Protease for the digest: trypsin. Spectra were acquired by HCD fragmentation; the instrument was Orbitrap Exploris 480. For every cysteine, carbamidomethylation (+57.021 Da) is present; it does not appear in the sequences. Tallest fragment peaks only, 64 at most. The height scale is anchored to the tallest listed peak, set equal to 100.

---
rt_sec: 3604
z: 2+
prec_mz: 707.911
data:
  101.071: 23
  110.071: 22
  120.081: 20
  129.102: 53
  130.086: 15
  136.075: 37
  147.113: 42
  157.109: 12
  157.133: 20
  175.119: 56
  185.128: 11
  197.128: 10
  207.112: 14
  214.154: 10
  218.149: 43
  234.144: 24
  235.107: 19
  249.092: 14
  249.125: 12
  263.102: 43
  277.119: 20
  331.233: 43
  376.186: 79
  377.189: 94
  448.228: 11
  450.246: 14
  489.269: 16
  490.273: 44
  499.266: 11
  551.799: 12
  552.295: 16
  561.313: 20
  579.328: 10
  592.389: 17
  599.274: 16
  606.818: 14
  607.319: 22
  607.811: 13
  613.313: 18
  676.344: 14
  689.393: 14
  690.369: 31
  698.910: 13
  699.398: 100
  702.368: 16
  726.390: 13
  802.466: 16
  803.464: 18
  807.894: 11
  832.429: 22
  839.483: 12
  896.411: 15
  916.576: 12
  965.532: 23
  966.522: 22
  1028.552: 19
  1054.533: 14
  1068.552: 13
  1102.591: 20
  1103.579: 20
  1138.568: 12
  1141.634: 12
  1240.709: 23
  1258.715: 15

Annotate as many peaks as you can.
136.08  Imm-Y
157.11  y1-H2O
175.12  y1
499.27  b5
698.91  prec-H2O 2+
699.40  prec-NH3 2+
832.43  b8
1028.55  b10
1141.63  b11
1240.71  b12
1258.72  y12

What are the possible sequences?
RAAAELGYPVIVR
Estimated confidence: 0.99
Likely co-fragmented peptide: AIQHYLLNDLSK (2+), giving y1 147.11, b2 185.13, y2 234.14, b4 450.25, b5 613.31, b6 726.39, y7 802.47, b7 839.48, y8 965.53, b9 1068.55, y9 1102.59